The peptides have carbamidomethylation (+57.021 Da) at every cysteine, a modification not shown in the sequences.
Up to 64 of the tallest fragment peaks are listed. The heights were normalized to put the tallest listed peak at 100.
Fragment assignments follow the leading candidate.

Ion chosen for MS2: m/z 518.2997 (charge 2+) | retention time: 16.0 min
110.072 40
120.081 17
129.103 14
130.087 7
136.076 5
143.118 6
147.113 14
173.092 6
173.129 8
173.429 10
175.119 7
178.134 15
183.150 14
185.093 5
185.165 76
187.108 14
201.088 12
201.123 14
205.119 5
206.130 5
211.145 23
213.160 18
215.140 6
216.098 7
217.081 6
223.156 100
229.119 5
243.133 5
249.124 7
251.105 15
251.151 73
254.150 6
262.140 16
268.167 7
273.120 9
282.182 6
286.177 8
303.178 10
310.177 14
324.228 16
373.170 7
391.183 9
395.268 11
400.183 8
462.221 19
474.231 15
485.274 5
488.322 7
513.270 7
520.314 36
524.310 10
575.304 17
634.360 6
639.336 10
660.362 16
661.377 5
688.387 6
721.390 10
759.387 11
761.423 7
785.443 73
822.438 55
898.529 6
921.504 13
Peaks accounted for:
110.07	imm H
129.10	y1-H2O
130.09	y1-NH3
147.11	y1
223.16	a2
251.15	b2
262.14	y2
324.23	LPL internal
373.17	y3-H2O
391.18	y3
395.27	PLLA internal
462.22	y4
524.31	PLLAE internal
575.30	y5
639.34	PLLAED internal
688.39	y6
785.44	y7
898.53	y8
Peptide call: HLPLLAEDK (probable, 90%)
Chemical formula: C47H78N12O14
Calculated monoisotopic mass: 1034.5760 Da
Error: +8.5 ppm
Bond coverage: 8 of 8
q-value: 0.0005
Specificity: one end was not made by the enzyme

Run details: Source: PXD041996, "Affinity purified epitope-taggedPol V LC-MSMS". The sample under study is from Arabidopsis thaliana. RNA polymerase V was affinity purified from an Arabidopsis thaliana T87 cell line stably expressing FLAG-tagged NRPE1 and analysed by LC-MS/MS to confirm its subunit composition, supporting a cryo-EM structure of the Pol V elongation complex bound to KTF1. A single run was acquired. Peptides were generated by digestion with trypsin. Spectra were recorded on Q Exactive using HCD fragmentation.